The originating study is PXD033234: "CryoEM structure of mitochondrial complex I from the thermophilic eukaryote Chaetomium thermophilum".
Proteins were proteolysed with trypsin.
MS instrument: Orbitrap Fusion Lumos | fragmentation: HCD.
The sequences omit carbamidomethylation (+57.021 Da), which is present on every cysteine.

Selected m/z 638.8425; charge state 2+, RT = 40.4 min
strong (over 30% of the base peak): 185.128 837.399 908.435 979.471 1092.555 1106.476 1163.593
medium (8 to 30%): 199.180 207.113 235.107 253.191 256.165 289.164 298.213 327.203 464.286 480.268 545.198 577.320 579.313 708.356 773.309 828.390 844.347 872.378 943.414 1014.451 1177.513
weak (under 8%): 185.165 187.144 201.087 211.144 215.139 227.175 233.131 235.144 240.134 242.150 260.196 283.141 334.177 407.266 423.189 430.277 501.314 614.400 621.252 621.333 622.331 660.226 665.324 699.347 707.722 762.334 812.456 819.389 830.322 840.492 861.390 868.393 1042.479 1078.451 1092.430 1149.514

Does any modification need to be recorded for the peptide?
Modifications to report: none.

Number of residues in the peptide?
Peptide length = 12 residues.

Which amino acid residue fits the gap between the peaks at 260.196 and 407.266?
The gap equals 147.070 and corresponds to phenylalanine (F), which has a residue mass of 147.068.

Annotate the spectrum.
ion	m/z
y2 +LK	260.196
y3 +F	407.266
y4 +G	464.286
y5 +D	579.313
y6 +E	708.356
y7 +E	837.399
y8 +A	908.435
y9 +A	979.471
y10 +L	1092.555
y11 +A	1163.593
b2 +IA	185.128
b3 +L	298.213
y7-H2O	819.389
internal AE	201.087
internal ALA	256.165
internal ALAA	327.203

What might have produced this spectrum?
IALAAEEDGFLK
Probability: 99%

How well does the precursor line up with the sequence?
The computed m/z is 638.8428; the error is therefore -0.5 ppm.